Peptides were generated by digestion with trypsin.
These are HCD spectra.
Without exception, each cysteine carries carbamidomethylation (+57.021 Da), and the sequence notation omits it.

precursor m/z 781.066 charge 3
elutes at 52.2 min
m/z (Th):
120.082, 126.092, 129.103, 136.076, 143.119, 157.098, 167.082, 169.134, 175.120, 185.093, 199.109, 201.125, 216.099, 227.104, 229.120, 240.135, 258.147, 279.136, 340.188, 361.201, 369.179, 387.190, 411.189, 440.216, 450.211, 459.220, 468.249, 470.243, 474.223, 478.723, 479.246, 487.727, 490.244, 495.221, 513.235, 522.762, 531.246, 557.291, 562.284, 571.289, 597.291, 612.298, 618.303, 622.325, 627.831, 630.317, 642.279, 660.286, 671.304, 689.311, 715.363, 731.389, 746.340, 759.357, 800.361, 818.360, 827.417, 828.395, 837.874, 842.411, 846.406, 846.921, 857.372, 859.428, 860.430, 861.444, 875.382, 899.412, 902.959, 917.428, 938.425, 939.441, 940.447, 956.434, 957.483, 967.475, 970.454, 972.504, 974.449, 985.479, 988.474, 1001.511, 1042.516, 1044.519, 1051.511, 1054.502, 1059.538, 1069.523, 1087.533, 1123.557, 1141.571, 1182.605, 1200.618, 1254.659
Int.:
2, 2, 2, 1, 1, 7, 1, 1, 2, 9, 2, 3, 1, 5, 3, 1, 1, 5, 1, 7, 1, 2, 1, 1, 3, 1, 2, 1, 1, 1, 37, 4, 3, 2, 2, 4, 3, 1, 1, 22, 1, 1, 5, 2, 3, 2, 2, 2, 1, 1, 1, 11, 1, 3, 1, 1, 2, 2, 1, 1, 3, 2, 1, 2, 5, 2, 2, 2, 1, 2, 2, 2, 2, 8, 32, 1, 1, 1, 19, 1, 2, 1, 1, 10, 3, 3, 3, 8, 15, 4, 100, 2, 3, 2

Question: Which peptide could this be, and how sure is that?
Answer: (ac)-VEGSSKESAGLIPSPELQEWR 99%

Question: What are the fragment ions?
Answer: internal PS-CO 157.098, internal PS-H2O 167.082, y1+ 175.120, internal PS 185.093, internal PE-CO 199.109, internal SAG 216.099, internal PE 227.104, internal KE-H2O 240.135, internal KE 258.147, internal PEL 340.188, y2+ 361.201, internal PSPE 411.189, b9-H2O++ 450.211, b9++ 459.220, internal PELQ 468.249, y7-H2O++ 470.243, b10-H2O++ 478.723, y7++ 479.246, b10++ 487.727, y3+ 490.244, y8++ 522.762, y9-H2O++ 562.284, y9++ 571.289, internal PELQE 597.291, b6-H2O+ 612.298, y4+ 618.303, y10++ 627.831, b6+ 630.317, y5+ 731.389, b7+ 759.357, y6+ 860.430, b9-H2O+ 899.412, b9+ 917.428, b10-H2O+ 956.434, y7+ 957.483, b10+ 974.449, y8+ 1044.519, a11+ 1059.538, b11-H2O+ 1069.523, b11+ 1087.533, y9-H2O+ 1123.557, y9+ 1141.571, b12-H2O+ 1182.605, b12+ 1200.618, y10+ 1254.659

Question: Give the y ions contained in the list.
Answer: y1, y2, y3, y4, y5, y6, y7, y8, y9 and y10.

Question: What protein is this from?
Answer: 55 kDa erythrocyte membrane protein (MPP1, Q00013), residues 207 to 227.

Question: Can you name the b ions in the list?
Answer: b6, b7, b9, b10, b11 and b12.